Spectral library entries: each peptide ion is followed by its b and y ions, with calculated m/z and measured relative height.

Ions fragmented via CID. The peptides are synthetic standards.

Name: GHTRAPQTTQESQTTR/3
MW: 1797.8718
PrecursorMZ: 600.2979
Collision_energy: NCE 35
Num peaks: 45
175.119 1 y1
189.111 1 y3(2+)
195.088 14 b2
253.140 1 y4(2+)
262.140 1 b5(2+)
276.167 5 y2
296.135 4 b3
310.667 5 b6(2+)
361.177 3 y6(2+)
374.696 19 b7(2+)
377.214 14 y3
425.207 28 y7(2+)
425.220 28 b8(2+)
452.236 6 b4
475.731 40 y8(2+)
475.744 40 b9(2+)
505.273 14 y4
523.274 15 b5
526.254 7 y9(2+)
539.773 42 b10(2+)
590.284 7 y10(2+)
592.305 56 y5
604.294 1 b11(2+)
620.326 1 b6
638.810 22 y11(2+)
647.810 9 b12(2+)
674.329 7 y12(2+)
711.840 12 b13(2+)
721.348 61 y6
748.385 12 b7
752.379 22 y13(2+)
762.363 8 b14(2+)
802.903 100 y14(2+)
812.887 7 b15(2+)
849.406 56 y7
849.433 56 b8
871.432 1 y15(2+)
950.454 21 y8
950.480 21 b9
1051.501 11 y9
1078.539 1 b10
1179.560 1 y10
1276.613 1 y11
1294.613 1 b12
1347.650 1 y12

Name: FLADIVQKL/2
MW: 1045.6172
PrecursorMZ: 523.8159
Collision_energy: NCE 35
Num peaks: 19
244.166 1 y4(2+)
260.197 13 y2
261.160 36 b2
332.197 8 b3
358.221 1 y6(2+)
388.255 8 y3
393.740 2 y7(2+)
447.224 8 b4
450.282 3 y8(2+)
458.269 19 b8(2+)
487.324 19 y4
560.308 16 b5
600.408 8 y5
659.376 13 b6
715.435 20 y6
786.472 100 y7
787.435 62 b7
899.556 3 y8
915.530 12 b8

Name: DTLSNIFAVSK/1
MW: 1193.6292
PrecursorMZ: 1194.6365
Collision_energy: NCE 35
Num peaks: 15
333.213 1 y3
404.250 21 y4
417.198 5 b4
531.241 6 b5
551.319 70 y5
644.325 40 b6
664.403 19 y6
778.446 19 y7
791.393 24 b7
862.430 63 b8
865.478 32 y8
961.499 99 b9
978.562 17 y9
1048.531 25 b10
1079.609 100 y10

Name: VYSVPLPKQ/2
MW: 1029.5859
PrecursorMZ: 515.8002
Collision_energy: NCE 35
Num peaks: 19
243.158 1 y4(2+)
263.139 14 b2
275.171 1 y2
291.684 2 y5(2+)
341.218 1 y6(2+)
350.171 6 b3
372.224 16 y3
442.766 1 b8(2+)
449.239 18 b4
466.266 1 y8(2+)
485.308 1 y4
546.292 1 b5
582.361 100 y5
659.376 9 b6
681.429 4 y6
756.429 1 b7
768.461 35 y7
884.524 3 b8
931.525 1 y8

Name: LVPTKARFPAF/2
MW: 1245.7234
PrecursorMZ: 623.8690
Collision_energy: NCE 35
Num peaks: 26
213.160 1 b2
237.123 1 y2
270.181 1 b5(2+)
310.213 1 b3
319.176 1 y5(2+)
334.176 1 y3
411.260 1 b4
418.742 2 y7(2+)
457.285 1 b8(2+)
469.266 1 y8(2+)
481.245 1 y4
505.811 1 b9(2+)
517.793 100 y9(2+)
539.355 1 b5
567.327 2 y10(2+)
610.392 1 b6
637.346 1 y5
708.383 3 y6
766.493 1 b7
836.478 2 y7
913.562 1 b8
937.525 1 y8
1010.615 1 b9
1034.578 6 y9
1081.652 1 b10
1133.647 1 y10

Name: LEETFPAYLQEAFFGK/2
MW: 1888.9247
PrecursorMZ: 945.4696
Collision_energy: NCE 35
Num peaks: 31
351.203 2 y3
372.177 3 b3
470.250 1 y8(2+)
473.224 5 b4
498.271 3 y4
551.782 1 y9(2+)
569.308 2 y5
587.301 1 y10(2+)
620.293 15 b5
635.827 5 y11(2+)
698.351 3 y6
709.361 4 y12(2+)
717.345 1 b6
788.383 1 b7
826.409 6 y7
939.493 2 y8
951.446 1 b8
1064.530 1 b9
1102.557 6 y9
1173.594 3 y10
1192.589 1 b10
1270.647 100 y11
1321.631 1 b11
1392.668 1 b12
1417.715 7 y12
1518.763 3 y13
1539.737 1 b13
1647.805 1 y14
1686.805 1 b14
1743.826 1 b15
1776.848 1 y15

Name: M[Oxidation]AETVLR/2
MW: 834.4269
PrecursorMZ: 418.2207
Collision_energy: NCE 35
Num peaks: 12
175.119 16 y1
219.080 45 b2
288.203 25 y2
309.184 1 y5(2+)
348.122 31 b3
387.271 24 y3
449.170 12 b4
488.319 63 y4
548.238 5 b5
617.362 100 y5
661.323 7 b6
688.399 26 y6

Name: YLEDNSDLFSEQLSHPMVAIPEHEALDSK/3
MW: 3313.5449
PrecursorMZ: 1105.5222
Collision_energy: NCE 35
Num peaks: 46
349.172 1 y3
406.197 2 b3
464.722 1 y8(2+)
513.249 14 y9(2+)
521.224 4 b4
533.293 2 y5
569.791 2 y10(2+)
605.309 4 y11(2+)
635.267 4 b5
654.843 5 y12(2+)
662.336 6 y6
720.364 1 y13(2+)
722.299 5 b6
799.394 7 y7
837.419 29 y15(2+)
880.935 9 y16(2+)
889.897 4 b15(2+)
928.437 4 y8
937.477 10 y17(2+)
938.423 24 b16(2+)
950.410 11 b8
1001.507 21 y18(2+)
1003.944 4 b17(2+)
1025.490 100 y9
1066.028 35 y19(2+)
1088.996 41 b19(2+)
1097.479 7 b9
1138.574 13 y10
1184.511 65 b10
1194.065 11 b21(2+)
1209.611 17 y11
1297.134 11 y23(2+)
1308.679 3 y12
1340.650 7 y24(2+)
1427.155 1 b25(2+)
1439.720 4 y13
1441.612 3 b12
1455.185 9 y26(2+)
1519.706 7 y27(2+)
1536.773 19 y14
1554.696 5 b13
1576.248 1 y28(2+)
1641.728 2 b14
1760.864 1 y16
1778.787 7 b15
1875.840 1 b16